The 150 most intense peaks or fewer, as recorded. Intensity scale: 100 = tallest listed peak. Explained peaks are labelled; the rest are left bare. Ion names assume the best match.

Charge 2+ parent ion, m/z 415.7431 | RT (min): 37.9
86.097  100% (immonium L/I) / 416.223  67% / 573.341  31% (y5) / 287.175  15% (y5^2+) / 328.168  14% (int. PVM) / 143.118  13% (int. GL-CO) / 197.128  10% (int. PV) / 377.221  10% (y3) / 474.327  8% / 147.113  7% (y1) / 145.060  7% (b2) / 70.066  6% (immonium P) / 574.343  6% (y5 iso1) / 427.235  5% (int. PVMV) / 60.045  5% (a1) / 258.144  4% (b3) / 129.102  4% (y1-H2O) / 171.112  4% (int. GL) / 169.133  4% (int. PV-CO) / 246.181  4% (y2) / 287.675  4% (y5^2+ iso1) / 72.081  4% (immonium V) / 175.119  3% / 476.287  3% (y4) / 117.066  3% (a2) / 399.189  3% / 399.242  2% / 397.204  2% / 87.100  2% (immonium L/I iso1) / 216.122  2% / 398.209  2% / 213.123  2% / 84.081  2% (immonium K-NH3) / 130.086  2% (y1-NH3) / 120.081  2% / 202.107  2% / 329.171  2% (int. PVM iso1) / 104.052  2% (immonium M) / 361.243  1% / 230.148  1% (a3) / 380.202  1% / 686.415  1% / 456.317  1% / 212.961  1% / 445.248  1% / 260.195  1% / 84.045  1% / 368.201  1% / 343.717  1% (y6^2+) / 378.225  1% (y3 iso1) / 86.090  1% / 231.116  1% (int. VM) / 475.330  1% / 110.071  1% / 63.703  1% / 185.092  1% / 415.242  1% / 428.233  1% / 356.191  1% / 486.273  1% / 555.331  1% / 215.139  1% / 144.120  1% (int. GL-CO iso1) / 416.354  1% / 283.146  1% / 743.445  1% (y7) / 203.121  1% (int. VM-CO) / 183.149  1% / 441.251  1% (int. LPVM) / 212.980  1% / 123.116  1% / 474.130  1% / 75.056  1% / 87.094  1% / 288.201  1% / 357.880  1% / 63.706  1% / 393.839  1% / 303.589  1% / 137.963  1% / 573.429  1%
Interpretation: SGLPVMVK
Match confidence: 99%
Formula: C37H67N9O10S | Theoretical neutral mass: 829.4732 Da | Bond coverage: 7 of 7 | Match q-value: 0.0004 | From protein: Peroxisomal sarcosine oxidase (PIPOX, Q29RU9) | Stretches of unproven order: none

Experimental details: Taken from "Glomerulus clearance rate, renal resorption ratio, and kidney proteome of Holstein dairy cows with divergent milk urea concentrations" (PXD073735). The sample was obtained from Bos taurus. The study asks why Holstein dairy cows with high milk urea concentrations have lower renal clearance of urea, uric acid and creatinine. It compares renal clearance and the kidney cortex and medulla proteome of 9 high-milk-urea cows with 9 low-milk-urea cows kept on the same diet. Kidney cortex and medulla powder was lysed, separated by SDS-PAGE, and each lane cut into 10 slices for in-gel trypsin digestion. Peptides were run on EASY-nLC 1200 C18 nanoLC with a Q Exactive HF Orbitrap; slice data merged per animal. Conditions of this sample: strain: German Holstein; material: kidney cortex and medulla; medium: total mixed ration, 15% crude protein. Peptides were produced with trypsin as the protease. The peptides were measured on Q Exactive HF.